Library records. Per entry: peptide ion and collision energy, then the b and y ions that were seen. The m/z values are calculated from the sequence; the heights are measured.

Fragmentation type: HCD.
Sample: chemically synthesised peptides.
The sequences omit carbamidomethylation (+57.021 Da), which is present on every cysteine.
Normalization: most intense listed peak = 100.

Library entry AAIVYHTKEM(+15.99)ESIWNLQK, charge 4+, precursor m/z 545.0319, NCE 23
143.081 18.8 b2+
147.113 3.8 y1+
256.166 2.5 b3+
275.171 2.5 y2+
344.692 5.0 y5++
388.255 3.8 y3+
459.555 2.5 b12+++
502.298 11.2 y4+
553.943 3.8 y13+++
608.298 10.0 y14+++
641.321 22.5 y15+++
679.015 100.0 y16+++
688.378 20.0 y5+
688.829 7.5 b12++
702.694 38.7 y17+++
745.371 7.5 b13++
761.882 5.0 y12++
801.462 3.8 y6+
830.412 5.0 y13++
888.494 2.5 y7+
895.433 2.5 b15++
911.943 6.2 y14++
961.477 2.5 y15++

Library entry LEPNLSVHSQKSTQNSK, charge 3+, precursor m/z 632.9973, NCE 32
147.113 18.1 y1+
234.145 4.2 y2+
243.134 30.6 b2+
348.188 5.6 y3+
476.246 2.8 y4+
504.259 4.2 y9++
572.789 11.1 y10++
577.294 5.6 y5+
622.323 6.9 y11++
664.326 13.9 y6+
665.839 26.4 y12++
722.381 31.9 y13++
779.403 34.7 y14++
792.421 8.3 y7+
827.929 100.0 y15++
832.424 2.8 b15++
920.480 4.2 y8+
1007.512 12.5 y9+
1144.571 9.7 y10+
1330.671 2.8 y12+

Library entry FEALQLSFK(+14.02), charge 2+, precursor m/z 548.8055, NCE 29
161.128 2.0 y1+
277.118 42.0 b2+
308.197 4.0 y2+
348.155 21.0 b3+
395.229 10.0 y3+
461.239 2.0 b4+
508.313 14.0 y4+
636.372 25.0 y5+
749.456 25.0 y6+
820.493 100.0 y7+
949.535 18.0 y8+

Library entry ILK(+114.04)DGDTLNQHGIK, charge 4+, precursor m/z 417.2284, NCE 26
147.113 22.0 y1+
227.175 32.0 b2+
227.642 3.0 y4++
235.160 8.0 b3++
260.197 4.0 y2+
291.672 2.0 y5++
292.674 6.0 b4++
304.175 4.0 y8+++
317.218 25.0 y3+
348.693 30.0 y6++
378.698 3.0 b6++
405.235 40.0 y7++
450.565 1.0 b11+++
454.277 27.0 y4+
455.759 66.0 y8++
469.313 3.0 b3+
480.579 63.0 y12+++
485.764 2.0 b8++
507.267 2.0 b13+++
513.272 22.0 y9++
518.274 100.0 y13+++
541.783 37.0 y10++
542.785 5.0 b9++
582.336 18.0 y5+
584.340 4.0 b4+
599.297 69.0 y11++
675.344 3.0 b11++
696.379 77.0 y6+
703.855 3.0 b12++
720.365 19.0 y12++
756.389 2.0 b6+
809.463 13.0 y7+
857.436 6.0 b7+
910.510 4.0 y8+
1082.559 2.0 y10+
1197.586 2.0 y11+

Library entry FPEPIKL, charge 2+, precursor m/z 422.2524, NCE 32
132.102 22.0 y1+
235.670 3.0 y4++
245.128 21.0 b2+
260.197 74.0 y2+
348.718 67.0 y6++
373.281 7.0 y3+
374.171 13.0 b3+
470.334 100.0 y4+
471.224 4.0 b4+
584.308 5.0 b5+
599.376 18.0 y5+
696.429 27.0 y6+
712.403 2.0 b6+

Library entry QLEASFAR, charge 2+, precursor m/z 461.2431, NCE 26
175.119 15.0 y1+
240.632 5.0 y4++
242.150 12.0 b2+
246.156 22.0 y2+
371.193 6.0 b3+
393.224 33.0 y3+
480.257 73.0 y4+
551.294 82.0 y5+
680.336 100.0 y6+
793.420 11.0 y7+

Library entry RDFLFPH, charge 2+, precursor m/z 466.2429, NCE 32
156.077 38.0 y1+
253.130 42.0 y2+
272.135 6.0 b2+
400.198 2.0 y3+
419.204 11.0 b3+
532.288 53.0 b4+
679.356 100.0 b5+
776.409 3.0 b6+

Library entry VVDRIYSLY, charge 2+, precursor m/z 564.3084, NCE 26
182.081 70.0 y1+
199.144 8.0 b2+
295.165 16.0 y2+
382.197 4.0 y3+
417.229 7.0 b7++
470.272 2.0 b4+
473.771 2.0 b8++
545.261 2.0 y4+
583.356 7.0 b5+
746.420 27.0 b6+
814.446 1.0 y6+
833.452 60.0 b7+
929.473 31.0 y7+
946.536 100.0 b8+
1028.541 7.0 y8+

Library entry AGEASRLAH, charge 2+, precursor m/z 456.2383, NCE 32
129.066 6.0 b2+
156.077 100.0 y1+
227.114 4.0 y2+
258.108 5.0 b3+
327.688 5.0 y6++
392.209 6.0 y7++
420.720 11.0 y8++
572.279 3.0 b6+
583.331 9.0 y5+
654.368 17.0 y6+
685.363 7.0 b7+
756.400 14.0 b8+
783.411 5.0 y7+
840.432 11.0 y8+

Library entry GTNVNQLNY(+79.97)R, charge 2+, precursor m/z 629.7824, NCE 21
159.076 2.0 b2+
175.119 5.0 y1+
273.119 22.0 b3+
372.188 34.0 b4+
418.149 9.0 y2+
444.192 3.0 y6++
486.231 8.0 b5+
493.726 5.0 y7++
532.192 37.0 y3+
550.748 41.0 y8++
601.272 6.0 y9++
614.289 11.0 b6+
645.276 41.0 y4+
727.373 10.0 b7+
773.334 19.0 y5+
841.416 2.0 b8+
887.377 100.0 y6+
986.445 19.0 y7+
1084.446 1.0 b9+
1100.488 6.0 y8+

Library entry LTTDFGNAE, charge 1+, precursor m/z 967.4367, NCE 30
215.139 84.0 b2+
219.098 43.0 y2+
333.140 21.0 y3+
431.214 100.0 b4+
537.230 48.0 y5+
578.282 28.0 b5+
635.304 18.0 b6+
749.346 22.0 b7+
820.384 43.0 b8+

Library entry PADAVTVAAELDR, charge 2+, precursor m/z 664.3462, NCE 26
169.097 18.0 b2+
175.119 13.0 y1+
284.124 42.0 b3+
290.146 2.0 y2+
355.161 71.0 b4+
403.230 4.0 y3+
454.230 48.0 b5+
532.273 8.0 y4+
555.277 13.0 b6+
603.310 20.0 y5+
654.346 5.0 b7+
674.347 52.0 y6+
725.383 5.0 b8+
773.415 30.0 y7+
796.420 1.0 b9+
874.463 100.0 y8+
973.531 29.0 y9+
1044.568 11.0 y10+
1159.595 25.0 y11+
1230.632 11.0 y12+

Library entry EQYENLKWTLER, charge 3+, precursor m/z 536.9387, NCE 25
175.119 3.0 y1+
258.108 5.0 b2+
259.650 3.0 y4++
304.162 4.0 y2+
352.690 4.0 y5++
416.737 11.0 y6++
417.246 16.0 y3+
473.279 7.0 y7++
518.293 19.0 y4+
530.301 30.0 y8++
594.822 40.0 y9++
676.354 100.0 y10++
704.373 18.0 y5+
740.383 2.0 y11++
832.468 2.0 y6+